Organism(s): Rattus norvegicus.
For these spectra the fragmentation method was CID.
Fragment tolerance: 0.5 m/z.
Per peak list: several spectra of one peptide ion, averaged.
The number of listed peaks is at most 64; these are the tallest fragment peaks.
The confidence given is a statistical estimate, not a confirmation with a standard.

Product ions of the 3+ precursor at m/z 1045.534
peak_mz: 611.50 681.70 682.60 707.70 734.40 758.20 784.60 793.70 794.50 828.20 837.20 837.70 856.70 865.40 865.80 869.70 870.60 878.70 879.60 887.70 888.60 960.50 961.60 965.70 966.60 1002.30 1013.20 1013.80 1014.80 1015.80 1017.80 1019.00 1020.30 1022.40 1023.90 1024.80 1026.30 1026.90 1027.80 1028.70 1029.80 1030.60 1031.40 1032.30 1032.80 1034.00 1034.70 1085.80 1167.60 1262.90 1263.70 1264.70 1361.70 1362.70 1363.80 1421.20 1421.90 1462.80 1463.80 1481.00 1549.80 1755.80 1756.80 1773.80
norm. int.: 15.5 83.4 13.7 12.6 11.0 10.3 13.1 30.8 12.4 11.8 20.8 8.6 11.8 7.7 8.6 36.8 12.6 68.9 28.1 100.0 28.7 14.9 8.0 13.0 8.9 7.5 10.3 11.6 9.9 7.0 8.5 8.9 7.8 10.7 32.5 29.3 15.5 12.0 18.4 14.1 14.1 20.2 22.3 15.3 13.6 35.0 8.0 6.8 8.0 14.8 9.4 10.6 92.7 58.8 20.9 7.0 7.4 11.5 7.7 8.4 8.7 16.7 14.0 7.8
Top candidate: HRGPSAQPEPEAGVTASTPPDSPQEPLLLR
Estimated probability: 0.90
Mods: none
Theoretical neutral mass: 3133.5792 Da
Protein match: Transmembrane and ubiquitin-like domain-containing protein 1 (Tmub1, Q53AQ4)
Location: 76-105
Fragment assignments:
611.50 y5
681.70 y12++
707.70 b14++
734.40 b7
758.20 b15++
784.60 b16-H2O++
793.70 b16++
837.20 b17++
878.70 b18-H2O++
887.70 b18++
960.50 b9
961.60 b9 iso1
965.70 y8
966.60 y8 iso1
1030.60 y20-H2O++
1034.70 y9-H2O
1085.80 b22++
1167.60 y10
1262.90 b25++
1264.70 y11
1361.70 y12
1362.70 y12 iso1
1421.20 y28++
1462.80 y13
1463.80 y13 iso1
1481.00 b29++
1549.80 y14
1755.80 b18-H2O
1756.80 b18-H2O iso1
1773.80 b18